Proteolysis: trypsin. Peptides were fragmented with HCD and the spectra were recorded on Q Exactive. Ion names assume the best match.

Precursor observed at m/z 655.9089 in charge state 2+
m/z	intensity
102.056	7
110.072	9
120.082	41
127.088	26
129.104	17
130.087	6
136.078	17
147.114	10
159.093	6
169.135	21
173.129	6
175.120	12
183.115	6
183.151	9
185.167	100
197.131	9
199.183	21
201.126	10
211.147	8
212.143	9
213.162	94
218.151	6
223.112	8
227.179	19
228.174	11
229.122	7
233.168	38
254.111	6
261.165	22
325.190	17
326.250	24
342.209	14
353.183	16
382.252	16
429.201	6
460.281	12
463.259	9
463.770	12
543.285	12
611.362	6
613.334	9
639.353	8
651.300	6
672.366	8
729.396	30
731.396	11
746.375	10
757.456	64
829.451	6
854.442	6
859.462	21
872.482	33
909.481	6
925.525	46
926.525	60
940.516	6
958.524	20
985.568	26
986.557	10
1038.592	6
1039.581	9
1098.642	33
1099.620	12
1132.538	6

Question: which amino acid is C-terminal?
It is lysine (K).

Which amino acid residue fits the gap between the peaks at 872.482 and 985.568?
The spacing of 113.086 matches leucine or isoleucine (L/I), whose residue mass is 113.084.

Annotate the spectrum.
y1 (147.114) | y2 (218.151) | y4 (460.281) | y7 (757.456) | y8 (872.482) | y9 (985.568) | b2 (213.162) | b3 (326.250) | y1-H2O (129.104) | y1-NH3 (130.087) | y2-NH3 (201.126) | a2 (185.167) | int(LLD) (342.209) | immonium E (102.056)

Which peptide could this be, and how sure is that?
VILLDPSIIEAK
Confidence: almost certain, 99%
Other contenders: none

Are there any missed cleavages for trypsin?
No missed sites.

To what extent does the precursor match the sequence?
The computed m/z is 655.9001; the error is therefore +13.4 ppm.

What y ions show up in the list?
y1, y2, y4, y7, y8 and y9.

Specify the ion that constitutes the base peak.
mz=185.167; ion=a2; description=the first 2 residues (VI), charge 1+, minus CO